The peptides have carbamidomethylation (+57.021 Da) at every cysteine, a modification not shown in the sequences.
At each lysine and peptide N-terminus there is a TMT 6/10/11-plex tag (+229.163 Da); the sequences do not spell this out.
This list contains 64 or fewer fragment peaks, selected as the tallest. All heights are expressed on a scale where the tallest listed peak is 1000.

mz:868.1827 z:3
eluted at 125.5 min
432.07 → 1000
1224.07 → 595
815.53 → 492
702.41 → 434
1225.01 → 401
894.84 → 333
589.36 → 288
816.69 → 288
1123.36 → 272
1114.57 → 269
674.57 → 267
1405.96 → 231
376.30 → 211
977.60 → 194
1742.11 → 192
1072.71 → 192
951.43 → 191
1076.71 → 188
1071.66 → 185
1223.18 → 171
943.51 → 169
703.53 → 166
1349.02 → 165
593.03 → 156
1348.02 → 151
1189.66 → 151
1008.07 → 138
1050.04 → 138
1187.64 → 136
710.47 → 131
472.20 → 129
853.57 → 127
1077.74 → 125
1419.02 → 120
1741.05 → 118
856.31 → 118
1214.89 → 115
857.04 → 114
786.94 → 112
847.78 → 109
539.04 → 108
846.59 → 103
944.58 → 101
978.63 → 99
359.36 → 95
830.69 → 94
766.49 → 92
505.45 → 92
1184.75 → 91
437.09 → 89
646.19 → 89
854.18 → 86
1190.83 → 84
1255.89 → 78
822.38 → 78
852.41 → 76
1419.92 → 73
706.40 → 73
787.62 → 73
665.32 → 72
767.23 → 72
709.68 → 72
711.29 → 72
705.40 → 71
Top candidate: ETELIGAQIAGTLVDKEK, probability 99%
Modifications: only the fixed ones; Formula: C107[13C]12H203N24[15N]3O36; Calculated mass: 2601.5198 Da; Mass error: +2.5 ppm; Taxon: Paratrimastix pyriformis; Measured neutral mass: 2601.526 Da
Ions assigned: [(359.36, "b1+ or y1-NH3+"), (376.30, "y1+"), (432.07, "y3++"), (505.45, "y2+"), (539.04, "y5++"), (589.36, "b3+"), (593.03, "b9++"), (646.19, "y7++"), (674.57, "y8++"), (702.41, "b4+"), (703.53, "b4+ M+1"), (766.49, "y10++"), (787.62, "a5+"), (815.53, "b5+"), (816.69, "b5+ M+1"), (830.69, "y11++"), (857.04, "y12-H2O++"), (894.84, "y13++"), (943.51, "b7+"), (944.58, "b7+ M+1"), (951.43, "y14++"), (977.60, "y4+"), (978.63, "y4+ M+1"), (1008.07, "y15++"), (1050.04, "b16++"), (1071.66, "b8+"), (1076.71, "y5+"), (1077.74, "y5+ M+1"), (1184.75, "b9+"), (1189.66, "y6+"), (1190.83, "y6+ M+1"), (1255.89, "b10+"), (1419.02, "y9+"), (1419.92, "y9+ M+1"), (1741.05, "b15+")]

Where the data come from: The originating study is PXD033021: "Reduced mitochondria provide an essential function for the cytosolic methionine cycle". The sample was obtained from Paratrimastix pyriformis. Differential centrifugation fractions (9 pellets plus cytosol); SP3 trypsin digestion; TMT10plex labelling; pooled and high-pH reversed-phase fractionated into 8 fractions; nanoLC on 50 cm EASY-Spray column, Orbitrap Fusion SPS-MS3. Experimental condition: material: cells; tmt channels: differential centrifugation subcellular fractions (LOPIT). Proteins were proteolysed with trypsin. Acquired on Orbitrap Fusion with CID. Expect fragment mass errors of up to 0.5 m/z.